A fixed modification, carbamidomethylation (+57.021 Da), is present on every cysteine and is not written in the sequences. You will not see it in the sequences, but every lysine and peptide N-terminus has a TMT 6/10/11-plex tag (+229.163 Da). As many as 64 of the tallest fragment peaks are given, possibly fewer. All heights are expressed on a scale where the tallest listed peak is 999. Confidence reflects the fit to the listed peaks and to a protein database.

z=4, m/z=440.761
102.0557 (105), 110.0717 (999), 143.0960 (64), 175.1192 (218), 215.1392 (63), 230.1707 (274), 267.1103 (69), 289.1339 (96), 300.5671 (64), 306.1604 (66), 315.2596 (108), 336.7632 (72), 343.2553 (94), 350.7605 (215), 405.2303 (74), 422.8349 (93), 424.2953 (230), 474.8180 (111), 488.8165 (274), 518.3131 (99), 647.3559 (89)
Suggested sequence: IKFEHELVMR 99%
PTMs: only the fixed ones; Bond coverage: 9 of 9; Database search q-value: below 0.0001; Observed mass: 1759.015 Da
Assigned peaks: imm H 110.0717, whole tag 230.1707, b4^2+ 488.8165, b3^2+ 424.2953, y1 175.1192, b2^2+ 350.7605, a1 315.2596, imm E 102.0557, y4 518.3131, y2-17 289.1339, b1 343.2553, y5 647.3559, y3 405.2303, internal EH 267.1103, y2 306.1604

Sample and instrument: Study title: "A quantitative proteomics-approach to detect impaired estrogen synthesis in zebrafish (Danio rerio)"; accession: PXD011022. The sample material stems from Danio rerio. Proteins were subjected to digestion with trypsin. Note that the instrument was Q Exactive.